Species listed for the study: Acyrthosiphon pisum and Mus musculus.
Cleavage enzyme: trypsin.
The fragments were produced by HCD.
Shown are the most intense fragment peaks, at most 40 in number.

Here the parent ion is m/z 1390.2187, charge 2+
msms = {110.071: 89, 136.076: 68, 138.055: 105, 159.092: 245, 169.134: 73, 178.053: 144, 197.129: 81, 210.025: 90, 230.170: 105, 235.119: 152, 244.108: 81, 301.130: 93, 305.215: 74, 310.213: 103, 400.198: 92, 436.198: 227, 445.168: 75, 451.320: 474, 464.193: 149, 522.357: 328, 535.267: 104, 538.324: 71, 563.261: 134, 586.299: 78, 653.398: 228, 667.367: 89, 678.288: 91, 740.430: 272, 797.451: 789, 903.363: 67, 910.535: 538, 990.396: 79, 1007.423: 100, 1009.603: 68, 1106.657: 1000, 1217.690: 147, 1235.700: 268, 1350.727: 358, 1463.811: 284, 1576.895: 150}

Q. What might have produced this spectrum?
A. YGGWVDQNSPVLLDEPVLGSMAK(+304.21) [0.99]

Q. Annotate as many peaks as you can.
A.
136.08,imm Y
159.09,imm W
169.13,internal PV-CO
197.13,internal PV
244.11,internal GW
301.13,internal GGW
305.22,tag ion
310.21,internal PVL
400.20,internal GGWV
436.20,a(4)
445.17,internal DQNS
451.32,y(1)
464.19,b(4)
522.36,y(2)
535.27,a(5)
538.32,internal PVLLD
563.26,b(5)
653.40,y(3)
667.37,internal PVLLDE
678.29,b(6)
740.43,y(4)
797.45,y(5)
903.36,b(8)-NH3
910.54,y(6)
990.40,b(9)-NH3
1007.42,b(9)
1009.60,y(7)
1106.66,y(8)
1217.69,y(9)-H2O
1235.70,y(9)
1350.73,y(10)
1463.81,y(11)
1576.90,y(12)